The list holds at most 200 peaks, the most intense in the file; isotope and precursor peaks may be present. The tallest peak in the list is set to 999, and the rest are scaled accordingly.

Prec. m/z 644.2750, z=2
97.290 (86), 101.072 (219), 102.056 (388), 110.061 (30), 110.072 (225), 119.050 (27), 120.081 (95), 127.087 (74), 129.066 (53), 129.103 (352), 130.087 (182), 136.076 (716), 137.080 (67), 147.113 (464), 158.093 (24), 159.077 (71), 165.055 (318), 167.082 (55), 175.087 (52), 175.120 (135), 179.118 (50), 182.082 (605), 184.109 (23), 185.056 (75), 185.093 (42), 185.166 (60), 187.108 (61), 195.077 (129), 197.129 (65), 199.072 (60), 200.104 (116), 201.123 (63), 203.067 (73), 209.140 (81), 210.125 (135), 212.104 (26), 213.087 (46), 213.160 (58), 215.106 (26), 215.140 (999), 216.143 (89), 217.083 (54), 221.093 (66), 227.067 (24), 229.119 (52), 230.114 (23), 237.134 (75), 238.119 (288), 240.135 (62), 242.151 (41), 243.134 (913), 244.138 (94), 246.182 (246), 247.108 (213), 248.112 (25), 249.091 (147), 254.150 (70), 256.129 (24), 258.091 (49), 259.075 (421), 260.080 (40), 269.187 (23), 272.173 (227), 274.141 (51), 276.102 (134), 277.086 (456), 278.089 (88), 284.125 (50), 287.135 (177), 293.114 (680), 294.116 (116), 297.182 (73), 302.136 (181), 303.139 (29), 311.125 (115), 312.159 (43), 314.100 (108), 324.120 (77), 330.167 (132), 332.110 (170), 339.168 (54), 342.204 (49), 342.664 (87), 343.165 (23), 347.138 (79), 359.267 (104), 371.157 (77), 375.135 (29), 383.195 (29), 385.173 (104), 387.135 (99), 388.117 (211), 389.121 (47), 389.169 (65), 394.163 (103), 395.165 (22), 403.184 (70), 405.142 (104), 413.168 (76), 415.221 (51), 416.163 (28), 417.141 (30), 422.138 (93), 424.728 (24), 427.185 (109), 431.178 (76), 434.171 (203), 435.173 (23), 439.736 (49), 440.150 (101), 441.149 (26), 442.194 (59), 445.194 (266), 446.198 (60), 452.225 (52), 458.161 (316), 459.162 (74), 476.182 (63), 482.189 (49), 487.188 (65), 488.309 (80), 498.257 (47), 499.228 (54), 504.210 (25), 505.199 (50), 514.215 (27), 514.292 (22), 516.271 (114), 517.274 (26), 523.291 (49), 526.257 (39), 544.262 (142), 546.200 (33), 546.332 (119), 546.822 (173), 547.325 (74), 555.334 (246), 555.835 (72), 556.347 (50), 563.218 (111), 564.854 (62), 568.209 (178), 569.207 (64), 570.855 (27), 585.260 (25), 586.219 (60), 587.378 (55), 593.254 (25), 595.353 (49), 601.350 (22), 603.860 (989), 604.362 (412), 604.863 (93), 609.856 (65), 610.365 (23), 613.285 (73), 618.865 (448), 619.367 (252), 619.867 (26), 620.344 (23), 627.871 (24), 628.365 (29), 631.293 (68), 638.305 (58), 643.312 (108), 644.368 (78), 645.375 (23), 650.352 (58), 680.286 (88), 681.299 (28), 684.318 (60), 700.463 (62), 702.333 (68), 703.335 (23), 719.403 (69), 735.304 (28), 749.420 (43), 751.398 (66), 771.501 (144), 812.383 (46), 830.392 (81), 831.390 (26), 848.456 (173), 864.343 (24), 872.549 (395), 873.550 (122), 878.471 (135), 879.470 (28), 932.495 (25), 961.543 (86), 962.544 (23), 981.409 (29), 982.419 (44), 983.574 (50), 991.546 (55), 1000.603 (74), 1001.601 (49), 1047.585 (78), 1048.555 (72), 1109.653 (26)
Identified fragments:
- 101.072: Imm-Q
- 102.056: Imm-E
- 136.076: Imm-Y
- 137.080: Imm-Y M+1
- 182.082: y1
- 215.140: a2
- 216.143: a2 M+1
- 243.134: b2
- 244.138: b2 M+1
- 284.125: int SDV-H2O
- 287.135: int SAQ
- 293.114: y2-H2O
- 294.116: y2-H2O M+1
- 302.136: int SDV
- 303.139: int SDV M+1
- 311.125: y2
- 312.159: b3-H2O
- 314.100: int ESD-H2O
- 330.167: b3
- 332.110: int ESD
- 347.138: int AQM(+15.99)
- 387.135: int QM(+15.99)E-H2O
- 389.169: int SDVS
- 394.163: y3-CH4SO
- 395.165: y3-CH4SO M+1
- 405.142: int QM(+15.99)E
- 427.185: b4-H2O
- 431.178: int ESDV
- 434.171: int SAQM(+15.99)
- 435.173: int SAQM(+15.99) M+1
- 440.150: y3-H2O
- 441.149: y3-H2O M+1
- 445.194: b4
- 446.198: b4 M+1
- 458.161: y3
- 459.162: y3 M+1
- 476.182: int AQM(+15.99)E
- 516.271: a5
- 517.274: a5 M+1
- 526.257: b5-H2O
- 544.262: b5
- 568.209: y4-H2O
- 569.207: y4-H2O M+1
- 586.219: y4
- 593.254: y5-CH4SO
- 613.285: b6-H2O
- 631.293: b6
- 680.286: y6-CH4SO
- 684.318: b7-H2O
- 702.333: b7
- 703.335: b7 M+1
- 812.383: b8-H2O
- 830.392: b8
- 831.390: b8 M+1
Call: LESDVSAQM(+15.99)EY
Probability correct: 99%
Molecular formula: C53H82N12O23S; Monoisotopic mass: 1286.5336 Da; Precursor error: +1.4 ppm; Matched intensity: 39%; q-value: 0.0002; From protein: Fibrinogen beta chain (FGB, P02675); Peptide ends: one end was not made by the enzyme

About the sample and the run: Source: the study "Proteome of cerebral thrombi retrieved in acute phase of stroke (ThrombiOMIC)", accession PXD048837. This sample is of Homo sapiens origin. Cleaved with trypsin. The peptide ions were fragmented by HCD; the mass spectrometer was Q Exactive.